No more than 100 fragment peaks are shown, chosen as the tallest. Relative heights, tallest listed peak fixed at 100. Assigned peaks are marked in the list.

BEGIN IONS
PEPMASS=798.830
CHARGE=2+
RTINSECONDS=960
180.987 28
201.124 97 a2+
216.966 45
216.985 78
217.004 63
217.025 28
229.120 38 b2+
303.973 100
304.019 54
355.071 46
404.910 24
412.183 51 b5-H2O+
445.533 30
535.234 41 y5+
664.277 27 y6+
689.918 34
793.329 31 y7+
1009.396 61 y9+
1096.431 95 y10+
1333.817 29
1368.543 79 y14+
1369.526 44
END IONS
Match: EVSGGASSEEESGEDK
Estimated probability: 0.90
PTMs: none | Calculated monoisotopic mass: 1595.6435 Da | Explained intensity: 46% | Cleavages seen: 6 of 15 | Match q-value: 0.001 | Protein match: HRC protein (HRC, A6QQD7) | Residues: 767-782 | Species: Bos taurus | Precursor neutral mass: 1595.645 Da

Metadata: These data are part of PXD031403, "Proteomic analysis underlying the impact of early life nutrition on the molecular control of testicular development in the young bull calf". The sample derives from Bos taurus. Experimental condition: material: testes parenchyma. Enzyme: trypsin. Instrument and fragmentation method: Q Exactive, HCD.